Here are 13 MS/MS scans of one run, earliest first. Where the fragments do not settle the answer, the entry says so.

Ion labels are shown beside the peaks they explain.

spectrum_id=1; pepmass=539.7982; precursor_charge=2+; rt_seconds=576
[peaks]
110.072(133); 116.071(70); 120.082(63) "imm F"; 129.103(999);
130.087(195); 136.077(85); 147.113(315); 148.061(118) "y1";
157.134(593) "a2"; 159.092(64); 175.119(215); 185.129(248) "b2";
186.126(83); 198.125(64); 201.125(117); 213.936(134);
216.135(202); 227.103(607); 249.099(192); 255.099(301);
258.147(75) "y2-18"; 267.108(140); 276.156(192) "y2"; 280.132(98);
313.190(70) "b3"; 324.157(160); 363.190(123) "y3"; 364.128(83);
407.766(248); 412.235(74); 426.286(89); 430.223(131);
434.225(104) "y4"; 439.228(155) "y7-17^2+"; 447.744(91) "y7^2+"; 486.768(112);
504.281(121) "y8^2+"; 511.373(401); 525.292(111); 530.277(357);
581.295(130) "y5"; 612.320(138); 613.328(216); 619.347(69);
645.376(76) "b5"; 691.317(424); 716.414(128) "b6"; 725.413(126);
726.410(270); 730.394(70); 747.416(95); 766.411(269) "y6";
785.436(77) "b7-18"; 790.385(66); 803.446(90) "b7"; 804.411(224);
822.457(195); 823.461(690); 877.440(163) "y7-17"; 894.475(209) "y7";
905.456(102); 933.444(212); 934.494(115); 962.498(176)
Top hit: ALQK[+57.0215]FASKE
Estimated confidence: probable
Elemental formula: C48H79N13O15
Precursor mass error: -0.0 ppm
Matched intensity: 26%
Protein's organism: Danio rerio

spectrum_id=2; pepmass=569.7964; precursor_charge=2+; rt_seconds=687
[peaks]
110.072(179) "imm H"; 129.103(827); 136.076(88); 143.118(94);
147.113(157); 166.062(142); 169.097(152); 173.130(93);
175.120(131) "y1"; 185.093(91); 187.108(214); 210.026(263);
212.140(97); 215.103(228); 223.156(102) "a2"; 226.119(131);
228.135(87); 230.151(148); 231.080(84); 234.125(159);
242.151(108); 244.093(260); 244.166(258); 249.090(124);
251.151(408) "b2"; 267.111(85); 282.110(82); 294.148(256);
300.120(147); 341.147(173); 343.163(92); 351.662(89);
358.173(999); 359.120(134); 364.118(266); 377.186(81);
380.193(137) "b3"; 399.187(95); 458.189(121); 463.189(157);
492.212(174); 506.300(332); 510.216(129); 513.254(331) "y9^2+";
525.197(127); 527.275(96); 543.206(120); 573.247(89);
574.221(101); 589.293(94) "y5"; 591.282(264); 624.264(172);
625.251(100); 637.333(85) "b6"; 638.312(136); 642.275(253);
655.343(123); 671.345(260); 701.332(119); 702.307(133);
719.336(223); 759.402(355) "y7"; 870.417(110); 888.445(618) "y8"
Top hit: LHEGLSPTER
Estimated confidence: confident
Elemental formula: C48H79N15O17
Precursor mass error: +0.4 ppm
Matched intensity: 20%
Protein's organism: Danio rerio

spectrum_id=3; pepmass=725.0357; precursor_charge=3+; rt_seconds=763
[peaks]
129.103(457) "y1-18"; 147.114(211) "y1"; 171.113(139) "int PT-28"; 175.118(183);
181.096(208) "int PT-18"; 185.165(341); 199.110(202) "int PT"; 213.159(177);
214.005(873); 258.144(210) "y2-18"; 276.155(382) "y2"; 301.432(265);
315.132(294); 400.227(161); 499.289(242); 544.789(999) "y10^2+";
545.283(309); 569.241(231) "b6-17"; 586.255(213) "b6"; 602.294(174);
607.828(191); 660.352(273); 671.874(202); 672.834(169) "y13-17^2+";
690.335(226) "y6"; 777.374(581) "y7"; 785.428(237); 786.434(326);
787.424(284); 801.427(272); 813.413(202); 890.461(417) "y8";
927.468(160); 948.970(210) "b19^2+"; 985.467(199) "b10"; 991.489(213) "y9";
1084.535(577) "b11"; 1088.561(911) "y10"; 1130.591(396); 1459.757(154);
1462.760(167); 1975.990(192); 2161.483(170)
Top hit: SGNNNVKPSSVPTISGNKDEK at M+1
Estimated confidence: probable
Elemental formula: C89H150N28O35
Matched intensity: 52%
Protein's organism: Danio rerio

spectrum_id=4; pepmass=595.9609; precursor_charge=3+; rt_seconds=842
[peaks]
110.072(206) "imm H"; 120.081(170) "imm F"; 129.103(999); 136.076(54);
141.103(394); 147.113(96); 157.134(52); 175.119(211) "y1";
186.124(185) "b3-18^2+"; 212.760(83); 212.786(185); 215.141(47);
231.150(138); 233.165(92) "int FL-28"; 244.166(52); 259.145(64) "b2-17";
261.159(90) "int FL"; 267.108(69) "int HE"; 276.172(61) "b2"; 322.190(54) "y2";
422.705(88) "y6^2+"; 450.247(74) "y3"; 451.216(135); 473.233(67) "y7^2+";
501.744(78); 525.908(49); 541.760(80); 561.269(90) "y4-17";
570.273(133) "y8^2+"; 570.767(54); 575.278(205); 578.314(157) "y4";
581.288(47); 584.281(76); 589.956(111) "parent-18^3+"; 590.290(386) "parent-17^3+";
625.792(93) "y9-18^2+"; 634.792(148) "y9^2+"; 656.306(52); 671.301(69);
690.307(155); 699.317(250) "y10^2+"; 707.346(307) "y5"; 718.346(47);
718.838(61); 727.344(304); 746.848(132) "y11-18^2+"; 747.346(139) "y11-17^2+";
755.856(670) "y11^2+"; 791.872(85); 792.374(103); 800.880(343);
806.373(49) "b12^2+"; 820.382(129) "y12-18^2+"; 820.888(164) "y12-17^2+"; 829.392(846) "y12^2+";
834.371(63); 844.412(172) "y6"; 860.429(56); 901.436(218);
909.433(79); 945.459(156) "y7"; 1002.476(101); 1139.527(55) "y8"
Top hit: KFLEEH[+57.0215]THEQQFR
Estimated confidence: possible
Other possibilities: KFLEEHTH[+57.0215]EQQFR - unlikely

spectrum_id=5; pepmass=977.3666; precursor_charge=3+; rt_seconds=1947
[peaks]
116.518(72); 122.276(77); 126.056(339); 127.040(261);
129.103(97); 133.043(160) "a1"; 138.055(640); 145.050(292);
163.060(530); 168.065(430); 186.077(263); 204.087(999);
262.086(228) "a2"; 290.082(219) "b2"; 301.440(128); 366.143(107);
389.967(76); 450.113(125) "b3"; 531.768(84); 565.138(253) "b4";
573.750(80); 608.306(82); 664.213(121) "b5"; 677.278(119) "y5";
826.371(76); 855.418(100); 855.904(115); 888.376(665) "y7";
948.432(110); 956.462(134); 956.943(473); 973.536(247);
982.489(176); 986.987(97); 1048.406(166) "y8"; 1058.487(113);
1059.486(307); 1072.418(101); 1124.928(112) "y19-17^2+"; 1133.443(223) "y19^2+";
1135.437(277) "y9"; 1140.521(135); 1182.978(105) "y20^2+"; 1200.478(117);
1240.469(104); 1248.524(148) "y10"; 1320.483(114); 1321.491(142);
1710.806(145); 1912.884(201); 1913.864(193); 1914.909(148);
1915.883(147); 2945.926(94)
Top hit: C[+57.0215]EC[+57.0215]DVGFQGHDC[+57.0215]SELSC[+57.0215]PNNC[+57.0215]NNR at M+1
Estimated confidence: probable
Elemental formula: C111H169N39O45S5
Matched intensity: 26%
Protein's organism: Danio rerio

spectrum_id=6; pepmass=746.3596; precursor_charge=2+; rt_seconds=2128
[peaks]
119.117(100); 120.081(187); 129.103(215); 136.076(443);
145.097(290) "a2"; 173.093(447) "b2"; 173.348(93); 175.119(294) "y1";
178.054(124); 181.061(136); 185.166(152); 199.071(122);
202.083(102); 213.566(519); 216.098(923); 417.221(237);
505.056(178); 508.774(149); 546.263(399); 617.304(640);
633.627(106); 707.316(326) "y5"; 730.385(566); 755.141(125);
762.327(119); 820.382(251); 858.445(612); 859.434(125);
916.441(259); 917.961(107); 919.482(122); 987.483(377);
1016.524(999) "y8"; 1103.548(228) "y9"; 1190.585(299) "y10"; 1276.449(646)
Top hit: TAESSPVLSD[+57.0215]C[+57.0215]LR
Estimated confidence: likely

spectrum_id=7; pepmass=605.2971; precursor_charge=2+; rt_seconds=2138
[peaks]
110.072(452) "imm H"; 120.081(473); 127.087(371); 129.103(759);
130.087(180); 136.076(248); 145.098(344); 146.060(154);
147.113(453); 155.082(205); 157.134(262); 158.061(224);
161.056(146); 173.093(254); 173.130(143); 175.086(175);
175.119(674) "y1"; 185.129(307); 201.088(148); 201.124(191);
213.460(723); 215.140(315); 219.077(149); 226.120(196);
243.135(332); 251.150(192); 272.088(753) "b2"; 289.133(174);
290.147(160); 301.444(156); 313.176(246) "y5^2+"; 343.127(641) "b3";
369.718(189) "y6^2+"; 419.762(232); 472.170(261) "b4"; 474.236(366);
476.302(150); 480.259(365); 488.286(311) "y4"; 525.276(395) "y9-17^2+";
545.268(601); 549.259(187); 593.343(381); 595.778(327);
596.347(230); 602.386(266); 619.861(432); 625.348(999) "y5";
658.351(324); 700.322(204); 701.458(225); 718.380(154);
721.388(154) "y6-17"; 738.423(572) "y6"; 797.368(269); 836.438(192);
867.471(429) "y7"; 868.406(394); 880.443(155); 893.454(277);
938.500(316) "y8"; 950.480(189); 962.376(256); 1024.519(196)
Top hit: [+27.9949]-DQAELHELAR
Estimated confidence: likely

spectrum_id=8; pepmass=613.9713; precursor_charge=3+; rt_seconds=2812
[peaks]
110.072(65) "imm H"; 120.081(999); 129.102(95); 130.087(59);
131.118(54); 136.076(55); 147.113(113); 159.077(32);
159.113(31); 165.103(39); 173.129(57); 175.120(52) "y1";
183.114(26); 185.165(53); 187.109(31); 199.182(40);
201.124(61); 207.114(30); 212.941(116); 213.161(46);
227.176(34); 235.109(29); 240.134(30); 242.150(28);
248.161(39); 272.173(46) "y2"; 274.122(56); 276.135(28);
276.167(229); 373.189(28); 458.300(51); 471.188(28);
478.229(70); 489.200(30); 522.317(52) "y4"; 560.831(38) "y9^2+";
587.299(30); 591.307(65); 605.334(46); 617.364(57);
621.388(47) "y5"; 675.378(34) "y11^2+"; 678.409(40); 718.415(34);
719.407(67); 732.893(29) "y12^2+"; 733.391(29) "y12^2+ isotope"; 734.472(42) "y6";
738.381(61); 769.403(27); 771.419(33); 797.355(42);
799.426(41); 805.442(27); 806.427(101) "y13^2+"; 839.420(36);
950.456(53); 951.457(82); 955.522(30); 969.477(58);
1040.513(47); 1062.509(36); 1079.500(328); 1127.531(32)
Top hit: NNM[+15.9949]DTQTD[+57.0215]IIVHLPR
Estimated confidence: unlikely

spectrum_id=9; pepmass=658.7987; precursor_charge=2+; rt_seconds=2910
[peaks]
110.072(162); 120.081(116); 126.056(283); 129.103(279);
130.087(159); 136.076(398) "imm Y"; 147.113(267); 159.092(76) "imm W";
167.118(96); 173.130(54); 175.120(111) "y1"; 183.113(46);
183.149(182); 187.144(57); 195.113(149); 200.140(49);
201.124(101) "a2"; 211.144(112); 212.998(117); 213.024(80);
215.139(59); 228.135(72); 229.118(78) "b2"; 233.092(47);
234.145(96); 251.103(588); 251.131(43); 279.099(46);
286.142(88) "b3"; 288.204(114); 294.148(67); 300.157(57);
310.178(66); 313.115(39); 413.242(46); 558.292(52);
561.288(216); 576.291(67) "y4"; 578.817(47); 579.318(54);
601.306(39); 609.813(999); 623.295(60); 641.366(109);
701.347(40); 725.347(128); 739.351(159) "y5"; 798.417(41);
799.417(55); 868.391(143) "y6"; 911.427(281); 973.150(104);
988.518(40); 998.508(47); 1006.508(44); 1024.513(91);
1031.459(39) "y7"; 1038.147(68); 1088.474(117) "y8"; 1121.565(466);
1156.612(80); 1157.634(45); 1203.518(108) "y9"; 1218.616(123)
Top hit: IDGYEYTWNR
Estimated confidence: probable
Elemental formula: C60H81N15O19
Precursor mass error: -0.4 ppm
Matched intensity: 18%
Protein's organism: Danio rerio

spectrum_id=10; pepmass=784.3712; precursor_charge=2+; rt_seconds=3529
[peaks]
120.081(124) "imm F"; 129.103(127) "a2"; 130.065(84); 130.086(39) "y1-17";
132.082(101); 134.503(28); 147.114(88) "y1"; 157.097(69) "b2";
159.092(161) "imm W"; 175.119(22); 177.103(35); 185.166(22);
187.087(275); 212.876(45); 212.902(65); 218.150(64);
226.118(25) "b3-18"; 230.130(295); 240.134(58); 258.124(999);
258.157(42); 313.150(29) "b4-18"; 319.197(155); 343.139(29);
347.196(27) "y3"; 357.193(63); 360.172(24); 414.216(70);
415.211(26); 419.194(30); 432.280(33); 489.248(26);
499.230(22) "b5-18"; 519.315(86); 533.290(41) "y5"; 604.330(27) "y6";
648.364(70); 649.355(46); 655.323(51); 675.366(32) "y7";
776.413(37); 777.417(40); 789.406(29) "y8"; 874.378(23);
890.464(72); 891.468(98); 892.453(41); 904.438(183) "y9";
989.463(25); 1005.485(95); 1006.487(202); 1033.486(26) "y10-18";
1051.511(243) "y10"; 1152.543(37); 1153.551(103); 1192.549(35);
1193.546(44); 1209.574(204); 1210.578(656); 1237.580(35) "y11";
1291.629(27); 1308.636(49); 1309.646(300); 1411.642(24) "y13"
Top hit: GVSSWFN[+0.9840]NAASVAEK
Estimated confidence: probable
Other possibilities: GVSSWFNN[+0.9840]AASVAEK - unlikely
Elemental formula: C69H102N18O24
Precursor mass error: -2.3 ppm
Matched intensity: 21%
Protein's organism: Danio rerio

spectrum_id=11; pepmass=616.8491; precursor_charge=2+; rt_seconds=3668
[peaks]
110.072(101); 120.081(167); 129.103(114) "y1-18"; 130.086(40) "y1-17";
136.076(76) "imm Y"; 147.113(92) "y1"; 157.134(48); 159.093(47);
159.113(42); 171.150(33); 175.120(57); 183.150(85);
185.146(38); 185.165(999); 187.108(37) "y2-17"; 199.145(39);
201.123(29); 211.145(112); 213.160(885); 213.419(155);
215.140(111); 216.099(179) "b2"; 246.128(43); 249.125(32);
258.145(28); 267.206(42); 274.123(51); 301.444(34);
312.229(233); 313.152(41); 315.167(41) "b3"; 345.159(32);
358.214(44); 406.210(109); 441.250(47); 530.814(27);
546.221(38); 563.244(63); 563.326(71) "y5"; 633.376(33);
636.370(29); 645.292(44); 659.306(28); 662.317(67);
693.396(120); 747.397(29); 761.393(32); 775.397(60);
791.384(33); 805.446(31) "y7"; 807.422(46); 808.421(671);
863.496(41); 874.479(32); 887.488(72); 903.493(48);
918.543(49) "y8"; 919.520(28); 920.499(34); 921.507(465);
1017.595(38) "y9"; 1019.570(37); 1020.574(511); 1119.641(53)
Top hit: SQVLELPYVGK
Estimated confidence: possible

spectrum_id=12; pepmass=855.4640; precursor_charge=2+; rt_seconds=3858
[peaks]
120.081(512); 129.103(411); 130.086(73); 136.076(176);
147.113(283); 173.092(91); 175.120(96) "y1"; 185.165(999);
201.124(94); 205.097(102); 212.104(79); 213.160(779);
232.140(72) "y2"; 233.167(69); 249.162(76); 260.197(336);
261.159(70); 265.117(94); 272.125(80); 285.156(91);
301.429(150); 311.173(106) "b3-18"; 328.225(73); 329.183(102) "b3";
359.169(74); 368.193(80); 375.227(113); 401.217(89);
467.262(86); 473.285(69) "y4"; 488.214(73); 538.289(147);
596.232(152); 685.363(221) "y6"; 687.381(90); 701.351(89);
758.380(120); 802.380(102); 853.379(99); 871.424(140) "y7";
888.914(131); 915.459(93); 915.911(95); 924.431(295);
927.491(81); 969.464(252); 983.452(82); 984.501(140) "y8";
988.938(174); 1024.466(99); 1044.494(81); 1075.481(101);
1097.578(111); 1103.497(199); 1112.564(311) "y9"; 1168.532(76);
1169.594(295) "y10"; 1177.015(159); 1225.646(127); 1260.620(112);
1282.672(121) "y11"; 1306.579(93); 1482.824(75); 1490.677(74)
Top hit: VQTVLGQIE[+57.0215]PDQLGR
Estimated confidence: likely

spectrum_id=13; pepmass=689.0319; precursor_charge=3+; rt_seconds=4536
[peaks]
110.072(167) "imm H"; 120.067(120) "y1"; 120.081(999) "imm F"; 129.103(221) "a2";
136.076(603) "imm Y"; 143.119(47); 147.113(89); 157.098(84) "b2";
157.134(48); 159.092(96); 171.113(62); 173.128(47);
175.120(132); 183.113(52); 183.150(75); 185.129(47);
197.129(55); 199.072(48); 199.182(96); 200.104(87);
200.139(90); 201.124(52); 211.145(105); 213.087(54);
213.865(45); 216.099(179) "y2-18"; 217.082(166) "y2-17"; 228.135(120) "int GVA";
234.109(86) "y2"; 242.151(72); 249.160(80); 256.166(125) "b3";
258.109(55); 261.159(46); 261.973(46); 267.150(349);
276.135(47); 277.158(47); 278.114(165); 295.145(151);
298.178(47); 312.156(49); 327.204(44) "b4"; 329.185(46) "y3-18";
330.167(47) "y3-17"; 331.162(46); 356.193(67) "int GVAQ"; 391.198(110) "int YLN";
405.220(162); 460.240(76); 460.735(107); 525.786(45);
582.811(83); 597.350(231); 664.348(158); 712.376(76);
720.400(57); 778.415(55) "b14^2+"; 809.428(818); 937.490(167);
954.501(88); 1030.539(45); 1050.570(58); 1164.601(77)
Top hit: VGVAQFSDILLHQFYLNT
Estimated confidence: probable
Elemental formula: C97H145N23O27
Precursor mass error: +2.8 ppm
Matched intensity: 40%
Protein's organism: Danio rerio

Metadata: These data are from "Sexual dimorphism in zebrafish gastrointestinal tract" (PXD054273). The sample comes from Danio rerio. Label-free proteomics of the zebrafish gastrointestinal tract to identify proteins underlying sexual dimorphism in digestion, absorption and drug metabolism. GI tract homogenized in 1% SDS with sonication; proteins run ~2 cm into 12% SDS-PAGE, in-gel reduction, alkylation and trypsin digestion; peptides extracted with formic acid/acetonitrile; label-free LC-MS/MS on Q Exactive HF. Conditions of this sample: material: gastrointestinal tract. Proteins were cut into peptides with trypsin. The instrument was Q Exactive HF, and the fragmentation method was HCD.